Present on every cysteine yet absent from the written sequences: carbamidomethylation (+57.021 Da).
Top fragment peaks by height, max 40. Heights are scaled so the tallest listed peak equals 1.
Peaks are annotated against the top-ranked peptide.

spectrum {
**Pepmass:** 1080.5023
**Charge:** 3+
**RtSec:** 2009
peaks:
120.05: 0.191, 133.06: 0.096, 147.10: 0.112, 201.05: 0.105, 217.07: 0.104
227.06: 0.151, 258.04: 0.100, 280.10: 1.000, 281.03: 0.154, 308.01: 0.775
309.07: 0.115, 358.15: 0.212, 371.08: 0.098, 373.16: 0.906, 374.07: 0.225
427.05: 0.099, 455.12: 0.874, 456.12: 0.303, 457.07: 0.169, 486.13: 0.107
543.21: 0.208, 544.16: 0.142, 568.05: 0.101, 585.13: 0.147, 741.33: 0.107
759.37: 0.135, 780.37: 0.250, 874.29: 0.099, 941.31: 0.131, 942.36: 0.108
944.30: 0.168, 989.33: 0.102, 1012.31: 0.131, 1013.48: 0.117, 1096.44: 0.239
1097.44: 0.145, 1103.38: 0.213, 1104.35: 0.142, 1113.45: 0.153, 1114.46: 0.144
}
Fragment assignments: 280.10 -> a2, 373.16 -> y3, 455.12 -> b3, 308.01 -> b2, 456.12 -> b3 M+1, 780.37 -> y14 2+, 1096.44 -> b9, 374.07 -> y3 M+1, 1103.38 -> y10, 543.21 -> y5, 120.05 -> Imm-F, 944.30 -> y17 2+, 1097.44 -> b9 M+1, 1104.35 -> y10 M+1, 759.37 -> y7, 147.10 -> y1, 741.33 -> y7-H2O, 486.13 -> y4, 989.33 -> y9, 568.05 -> b4, 258.04 -> y2-H2O, 427.05 -> a3, 874.29 -> y8, 133.06 -> a1
Candidates:
1. CFFLTASLRPCLVDPMEVNDDTDGLPEK (high)
Chemical formula: C140H219N35O47S3 | Monoisotopic mass: 3238.4985 Da | Error: -4.1 ppm | Share of listed intensity explained: 75% | Backbone bonds with an ion: 14 of 27 | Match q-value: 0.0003 | Protein match: Protein no-on-transient A (nonA, Q04047) | Protein positions: 440-467 | Taxon: Drosophila melanogaster

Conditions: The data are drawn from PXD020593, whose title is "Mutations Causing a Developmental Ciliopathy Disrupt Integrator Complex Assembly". The study's record names Drosophila melanogaster and Homo sapiens. The study identifies INTS13 germline variants in families with an oral-facial-digital ciliopathy and tests how they affect Integrator complex assembly. These runs are affinity pull-downs from nuclear extracts of S2 cells expressing tagged wild-type INTS13, the two patient-derived INTS13 variants, or INTS15, compared with control pull-downs, to identify co-purifying Integrator subunits. Sample details: strain: S2. The protease used was trypsin. Instrument of acquisition: Orbitrap Fusion. Fragment tolerance: 0.5 m/z.